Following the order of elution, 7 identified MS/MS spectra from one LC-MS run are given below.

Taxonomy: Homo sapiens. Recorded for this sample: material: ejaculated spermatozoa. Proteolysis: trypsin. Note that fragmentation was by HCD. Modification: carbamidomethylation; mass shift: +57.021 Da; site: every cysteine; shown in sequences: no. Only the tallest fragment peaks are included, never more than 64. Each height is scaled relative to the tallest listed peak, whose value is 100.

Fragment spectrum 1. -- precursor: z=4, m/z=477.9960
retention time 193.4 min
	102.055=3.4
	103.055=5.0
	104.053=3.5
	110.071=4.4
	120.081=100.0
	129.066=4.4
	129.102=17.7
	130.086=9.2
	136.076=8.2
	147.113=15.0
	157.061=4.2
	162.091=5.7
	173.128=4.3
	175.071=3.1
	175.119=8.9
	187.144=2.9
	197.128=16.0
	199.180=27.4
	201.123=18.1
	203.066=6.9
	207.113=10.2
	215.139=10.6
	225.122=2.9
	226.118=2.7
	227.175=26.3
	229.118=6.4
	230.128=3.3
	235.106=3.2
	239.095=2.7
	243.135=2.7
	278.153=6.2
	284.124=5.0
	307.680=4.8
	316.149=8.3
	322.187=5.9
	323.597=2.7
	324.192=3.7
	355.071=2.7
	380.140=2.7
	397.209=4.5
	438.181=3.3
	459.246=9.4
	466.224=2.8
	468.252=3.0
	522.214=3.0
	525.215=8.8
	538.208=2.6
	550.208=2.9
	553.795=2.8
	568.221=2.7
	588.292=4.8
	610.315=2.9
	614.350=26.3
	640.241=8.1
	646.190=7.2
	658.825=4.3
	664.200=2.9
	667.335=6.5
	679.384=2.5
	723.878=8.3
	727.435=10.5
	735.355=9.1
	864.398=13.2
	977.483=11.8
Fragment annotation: 175.119 -> y1, 322.187 -> y2, 459.246 -> y3, 230.128 -> y3^2, 588.292 -> y4, 735.355 -> y5, 864.398 -> y6, 977.483 -> y7, 610.315 -> y9^2, 667.335 -> y10^2, 723.878 -> y11^2, 235.106 -> b2, 658.825 -> y10-NH3^2, 207.113 -> a2, 316.149 -> int. SDL, 102.055 -> imm E, 110.071 -> imm H, 120.081 -> imm F
Proposed peptide: FSDLLNNKLEFEHFR
Confidence: 99%
Modified residues: none | Bond coverage: 11 of 14

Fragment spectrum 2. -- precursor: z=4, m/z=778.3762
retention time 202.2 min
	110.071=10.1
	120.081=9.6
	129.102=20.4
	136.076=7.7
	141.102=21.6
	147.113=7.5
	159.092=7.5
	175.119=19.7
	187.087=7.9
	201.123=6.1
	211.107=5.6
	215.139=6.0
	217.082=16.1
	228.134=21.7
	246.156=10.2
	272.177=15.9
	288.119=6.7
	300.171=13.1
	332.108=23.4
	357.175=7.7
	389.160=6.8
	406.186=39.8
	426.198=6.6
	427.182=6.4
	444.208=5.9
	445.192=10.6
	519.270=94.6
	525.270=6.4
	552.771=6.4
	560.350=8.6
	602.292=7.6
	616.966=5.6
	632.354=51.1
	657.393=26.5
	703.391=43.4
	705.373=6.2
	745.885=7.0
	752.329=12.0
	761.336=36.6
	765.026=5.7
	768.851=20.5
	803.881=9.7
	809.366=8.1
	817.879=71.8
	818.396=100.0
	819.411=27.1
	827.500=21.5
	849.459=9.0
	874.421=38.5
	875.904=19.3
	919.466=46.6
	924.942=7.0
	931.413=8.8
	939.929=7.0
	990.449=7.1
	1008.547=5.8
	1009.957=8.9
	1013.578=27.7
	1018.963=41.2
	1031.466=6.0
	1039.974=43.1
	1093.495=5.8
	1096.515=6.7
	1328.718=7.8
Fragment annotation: 175.119 -> y1, 246.156 -> y2, 406.186 -> y3, 519.270 -> y4, 632.354 -> y5, 703.391 -> y6, 919.466 -> y8, 602.292 -> b10^2, 761.336 -> b13^2, 817.879 -> b14^2, 874.421 -> b15^2, 924.942 -> b16^2, 616.966 -> b16^3, 1039.974 -> b18^2, 1096.515 -> b19^2, 765.026 -> b20^3, 389.160 -> y3-NH3, 752.329 -> b13-H2O^2, 809.366 -> b14-NH3^2, 1031.466 -> b18-NH3^2, 215.139 -> int. IT, 217.082 -> int. TD, 288.119 -> int. TDA, 332.108 -> int. TDD, 445.192 -> int. ITDD, 110.071 -> imm H
Proposed peptide: LKENNHCHVACSALITDDLTDAIICAR
Confidence: 98%
Modified residues: only the fixed ones | Bond coverage: 14 of 26

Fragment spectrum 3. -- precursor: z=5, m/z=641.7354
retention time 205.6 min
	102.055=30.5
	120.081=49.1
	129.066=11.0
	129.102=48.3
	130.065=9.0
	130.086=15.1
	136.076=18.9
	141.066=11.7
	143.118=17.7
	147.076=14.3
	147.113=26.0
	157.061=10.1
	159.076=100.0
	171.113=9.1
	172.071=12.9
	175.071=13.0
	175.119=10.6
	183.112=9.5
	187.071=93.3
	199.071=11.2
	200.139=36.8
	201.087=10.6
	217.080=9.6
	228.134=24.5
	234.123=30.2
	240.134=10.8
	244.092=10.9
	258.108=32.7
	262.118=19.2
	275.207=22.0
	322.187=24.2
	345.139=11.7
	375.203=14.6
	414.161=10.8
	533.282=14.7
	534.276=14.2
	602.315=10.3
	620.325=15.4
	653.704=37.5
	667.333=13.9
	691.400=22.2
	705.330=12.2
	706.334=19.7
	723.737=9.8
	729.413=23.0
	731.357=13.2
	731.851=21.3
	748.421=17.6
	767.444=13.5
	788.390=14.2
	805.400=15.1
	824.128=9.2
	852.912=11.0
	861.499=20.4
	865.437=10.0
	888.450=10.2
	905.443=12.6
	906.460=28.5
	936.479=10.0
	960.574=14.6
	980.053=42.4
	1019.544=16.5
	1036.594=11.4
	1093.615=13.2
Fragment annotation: 147.113 -> y1, 275.207 -> y2, 620.325 -> y5, 748.421 -> y6, 861.499 -> y7, 960.574 -> y8, 980.053 -> y17^2, 653.704 -> y17^3, 1036.594 -> y18^2, 691.400 -> y18^3, 1093.615 -> y19^2, 729.413 -> y19^3, 824.128 -> y22^3, 187.071 -> b2, 258.108 -> b3, 345.139 -> b4, 129.102 -> y1-H2O, 130.086 -> y1-NH3, 602.315 -> y5-H2O, 414.161 -> b5-H2O, 159.076 -> a2, 143.118 -> int. LG-CO, 147.076 -> int. SS-CO, 157.061 -> int. SS-H2O, 171.113 -> int. LG, 172.071 -> int. GN, 175.071 -> int. SS, 199.071 -> int. SE-H2O, 200.139 -> int. NL-CO, 217.080 -> int. SE, 228.134 -> int. NL, 102.055 -> imm E
Proposed peptide: DAASSSSEGNLNLGSLEEKEIIVIKDTEKK
Confidence: 90%
Modified residues: none | Bond coverage: 13 of 29

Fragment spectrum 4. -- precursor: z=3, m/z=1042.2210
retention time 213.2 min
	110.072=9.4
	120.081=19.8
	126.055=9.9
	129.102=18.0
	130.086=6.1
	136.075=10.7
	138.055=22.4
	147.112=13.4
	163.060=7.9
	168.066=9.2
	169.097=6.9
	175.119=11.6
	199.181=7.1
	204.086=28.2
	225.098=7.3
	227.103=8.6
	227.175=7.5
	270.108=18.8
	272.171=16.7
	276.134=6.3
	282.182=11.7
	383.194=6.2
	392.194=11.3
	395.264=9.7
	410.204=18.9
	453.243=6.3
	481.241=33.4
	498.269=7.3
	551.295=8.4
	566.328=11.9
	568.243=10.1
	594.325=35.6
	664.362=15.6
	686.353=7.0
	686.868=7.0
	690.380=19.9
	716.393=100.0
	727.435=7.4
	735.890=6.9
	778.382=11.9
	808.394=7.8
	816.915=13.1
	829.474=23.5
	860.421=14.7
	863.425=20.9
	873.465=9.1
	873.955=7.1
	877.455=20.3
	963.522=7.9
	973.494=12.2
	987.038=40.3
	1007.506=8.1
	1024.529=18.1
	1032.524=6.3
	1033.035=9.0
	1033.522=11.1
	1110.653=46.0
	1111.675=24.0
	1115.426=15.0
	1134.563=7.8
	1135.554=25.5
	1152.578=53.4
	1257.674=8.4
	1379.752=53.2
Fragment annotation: 147.112 -> y1, 716.393 -> y7, 829.474 -> y8, 1110.653 -> y11, 1379.752 -> y14, 690.380 -> y14^2, 987.038 -> y20^2, 568.243 -> b5, 778.382 -> b7, 877.455 -> b8, 1024.529 -> b9, 1152.578 -> b10, 816.915 -> b15^2, 873.465 -> b16^2, 129.102 -> y1-H2O, 130.086 -> y1-NH3, 860.421 -> b8-NH3, 1007.506 -> b9-NH3, 1134.563 -> b10-H2O, 1135.554 -> b10-NH3, 808.394 -> b15-NH3^2, 169.097 -> int. PA, 199.181 -> int. LL-CO, 225.098 -> int. SH, 227.175 -> int. LL, 270.108 -> int. PGD, 276.134 -> int. FQ, 282.182 -> int. ALP, 383.194 -> int. LPGD, 395.264 -> int. PALL, 410.204 -> int. QPPS, 481.241 -> int. PPSQA, 594.325 -> int. PPSQAL, 110.072 -> imm H, 120.081 -> imm F
Proposed peptide: QSHQSPIVFQPPSQALPGDPALLPGQSVTK
Confidence: 90%
Modified residues: none | Bond coverage: 11 of 29

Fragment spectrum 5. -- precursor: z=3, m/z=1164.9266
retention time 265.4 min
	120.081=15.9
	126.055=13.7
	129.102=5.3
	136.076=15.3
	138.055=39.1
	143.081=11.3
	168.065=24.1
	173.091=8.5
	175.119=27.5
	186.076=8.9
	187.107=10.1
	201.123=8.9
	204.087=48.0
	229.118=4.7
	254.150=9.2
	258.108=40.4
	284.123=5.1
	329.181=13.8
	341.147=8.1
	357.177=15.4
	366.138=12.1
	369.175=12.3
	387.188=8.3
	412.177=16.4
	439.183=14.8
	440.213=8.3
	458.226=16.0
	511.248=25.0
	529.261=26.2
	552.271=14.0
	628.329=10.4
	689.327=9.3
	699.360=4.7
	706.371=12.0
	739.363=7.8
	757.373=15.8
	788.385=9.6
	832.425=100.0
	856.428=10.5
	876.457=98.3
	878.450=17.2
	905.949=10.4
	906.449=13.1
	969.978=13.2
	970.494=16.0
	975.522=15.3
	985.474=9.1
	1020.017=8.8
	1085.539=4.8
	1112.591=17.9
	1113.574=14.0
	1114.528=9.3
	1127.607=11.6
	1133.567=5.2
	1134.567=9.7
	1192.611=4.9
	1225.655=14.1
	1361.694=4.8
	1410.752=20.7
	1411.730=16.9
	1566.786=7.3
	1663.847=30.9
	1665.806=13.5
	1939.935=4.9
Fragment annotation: 175.119 -> y1, 552.271 -> y4, 876.457 -> y7, 975.522 -> y8, 1112.591 -> y9, 1225.655 -> y10, 1566.786 -> y13, 1663.847 -> y14, 832.425 -> y14^2, 905.949 -> y15^2, 969.978 -> y17^2, 1133.567 -> y20^2, 143.081 -> b2, 258.108 -> b3, 357.177 -> b4, 458.226 -> b5, 529.261 -> b6, 628.329 -> b7, 757.373 -> b8, 856.428 -> b9, 985.474 -> b10, 1114.528 -> b11, 440.213 -> b5-H2O, 511.248 -> b6-H2O, 739.363 -> b8-H2O, 329.181 -> a4, 173.091 -> int. TA, 201.123 -> int. VT, 229.118 -> int. VE, 387.188 -> int. ADVT, 439.183 -> int. PPED, 689.327 -> int. PPEDIH, 120.081 -> imm F, 136.076 -> imm Y, 906.449 -> y15^2 M+1
Proposed peptide: AADVTAVEVEEIVEVGAFPPEDIHVPNIYVDR
Confidence: 99%
Modified residues: none | Bond coverage: 21 of 31

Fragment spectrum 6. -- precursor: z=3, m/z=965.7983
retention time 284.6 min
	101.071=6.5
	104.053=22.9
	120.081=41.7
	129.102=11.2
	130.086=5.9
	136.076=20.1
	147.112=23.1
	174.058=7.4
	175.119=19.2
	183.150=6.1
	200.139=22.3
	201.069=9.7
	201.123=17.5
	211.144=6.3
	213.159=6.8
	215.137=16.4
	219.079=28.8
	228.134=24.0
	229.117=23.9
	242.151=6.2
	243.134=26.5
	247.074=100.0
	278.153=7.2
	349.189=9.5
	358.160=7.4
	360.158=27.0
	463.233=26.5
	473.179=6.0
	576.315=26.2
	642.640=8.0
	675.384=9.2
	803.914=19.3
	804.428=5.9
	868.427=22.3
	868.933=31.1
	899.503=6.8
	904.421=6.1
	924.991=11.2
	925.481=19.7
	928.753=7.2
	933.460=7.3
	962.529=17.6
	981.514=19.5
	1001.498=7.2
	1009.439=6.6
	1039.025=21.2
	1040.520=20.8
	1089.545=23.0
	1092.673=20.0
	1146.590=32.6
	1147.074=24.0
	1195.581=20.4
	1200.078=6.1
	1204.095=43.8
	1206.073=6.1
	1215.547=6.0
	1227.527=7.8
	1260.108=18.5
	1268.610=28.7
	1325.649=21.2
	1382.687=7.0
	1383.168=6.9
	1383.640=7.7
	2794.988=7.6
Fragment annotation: 147.112 -> y1, 278.153 -> y2, 349.189 -> y3, 463.233 -> y4, 576.315 -> y5, 675.384 -> y6, 962.529 -> y9, 803.914 -> y14^2, 868.427 -> y15^2, 924.991 -> y16^2, 981.514 -> y17^2, 1039.025 -> y18^2, 1089.545 -> y19^2, 1146.590 -> y20^2, 1204.095 -> y21^2, 1268.610 -> y22^2, 1382.687 -> y24^2, 247.074 -> b2, 360.158 -> b3, 129.102 -> y1-H2O, 130.086 -> y1-NH3, 1195.581 -> y21-NH3^2, 1260.108 -> y22-NH3^2, 219.079 -> a2, 200.139 -> int. IN-CO, 201.123 -> int. SL, 213.159 -> int. LV, 215.137 -> int. LE-CO, 228.134 -> int. IN, 229.117 -> int. DL, 243.134 -> int. LE, 358.160 -> int. DLE, 104.053 -> imm M, 868.933 -> y15^2 M+1
Proposed peptide: MDLEDNTDLIEMREEVSSLVINAMK
Confidence: 99%
Modified residues: none | Bond coverage: 18 of 24

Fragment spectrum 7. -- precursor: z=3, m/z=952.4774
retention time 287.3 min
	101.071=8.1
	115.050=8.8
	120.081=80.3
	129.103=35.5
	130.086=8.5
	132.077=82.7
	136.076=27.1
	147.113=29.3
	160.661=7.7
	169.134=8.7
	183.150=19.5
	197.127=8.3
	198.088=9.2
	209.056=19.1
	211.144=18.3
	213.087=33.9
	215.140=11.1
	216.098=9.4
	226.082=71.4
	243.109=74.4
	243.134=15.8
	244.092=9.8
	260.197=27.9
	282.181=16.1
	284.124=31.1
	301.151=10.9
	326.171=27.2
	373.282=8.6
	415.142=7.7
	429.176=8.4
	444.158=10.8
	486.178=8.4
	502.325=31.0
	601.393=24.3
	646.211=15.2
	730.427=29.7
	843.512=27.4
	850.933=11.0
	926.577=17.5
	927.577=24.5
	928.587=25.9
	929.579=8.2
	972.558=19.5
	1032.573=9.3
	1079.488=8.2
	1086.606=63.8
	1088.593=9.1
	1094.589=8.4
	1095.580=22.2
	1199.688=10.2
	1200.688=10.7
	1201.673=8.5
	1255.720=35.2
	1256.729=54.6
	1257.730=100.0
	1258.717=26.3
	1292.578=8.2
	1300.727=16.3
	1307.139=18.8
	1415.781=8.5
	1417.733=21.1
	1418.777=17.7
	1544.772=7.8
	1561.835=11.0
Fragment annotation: 147.113 -> y1, 260.197 -> y2, 373.282 -> y3, 502.325 -> y4, 601.393 -> y5, 730.427 -> y6, 843.512 -> y7, 972.558 -> y8, 1086.606 -> y9, 1199.688 -> y10, 1300.727 -> y11, 1561.835 -> y13, 1307.139 -> y22^2, 243.109 -> b2, 429.176 -> b4, 129.103 -> y1-H2O, 130.086 -> y1-NH3, 226.082 -> b2-NH3, 197.127 -> int. TL-H2O, 198.088 -> int. NT-H2O, 215.140 -> int. TL, 216.098 -> int. NT, 243.134 -> int. EL, 244.092 -> int. QN[Deamidated], 101.071 -> imm Q, 120.081 -> imm F, 136.076 -> imm Y, 1200.688 -> y10 M+1
Proposed peptide: NQN[Deamidated]ASLYKDCVFNTLNELEVELLK
Confidence: 90%
Also possible: NQNASLYKDCVFN[Deamidated]TLNELEVELLK (10%)
Same sequence; the site is what is uncertain.
Modified residues: deamidation on N3 | Bond coverage: 14 of 23